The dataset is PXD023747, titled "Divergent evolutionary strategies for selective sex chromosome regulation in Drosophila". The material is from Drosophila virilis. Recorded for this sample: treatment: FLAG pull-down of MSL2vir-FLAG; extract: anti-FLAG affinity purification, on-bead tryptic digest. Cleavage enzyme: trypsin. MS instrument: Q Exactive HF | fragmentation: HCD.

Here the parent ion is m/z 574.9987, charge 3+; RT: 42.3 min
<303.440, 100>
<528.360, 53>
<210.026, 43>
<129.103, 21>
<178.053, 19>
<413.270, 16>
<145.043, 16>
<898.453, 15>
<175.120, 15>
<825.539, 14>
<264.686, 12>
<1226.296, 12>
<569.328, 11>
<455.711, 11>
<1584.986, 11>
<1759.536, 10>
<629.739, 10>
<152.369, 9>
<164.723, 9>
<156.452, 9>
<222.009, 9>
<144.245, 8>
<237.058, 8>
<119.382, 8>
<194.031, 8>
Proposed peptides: {"KPETIAEEPTVPKKR": "90%"}
Chemical formula: C76H131N21O24
Mass error: +3.9 ppm
Share of listed intensity explained: 30%
Bond coverage: 4 of 14
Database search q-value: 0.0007
Protein: LEM domain-containing protein (Dvir\GJ22457, B4LNL8)
Protein's organism: Drosophila virilis
Neutral mass: 1721.974 Da
Interpreted peaks:
175.12	y1
264.69	y4++
413.27	y7++
528.36	y4
569.33	b5
825.54	y7
898.45	b8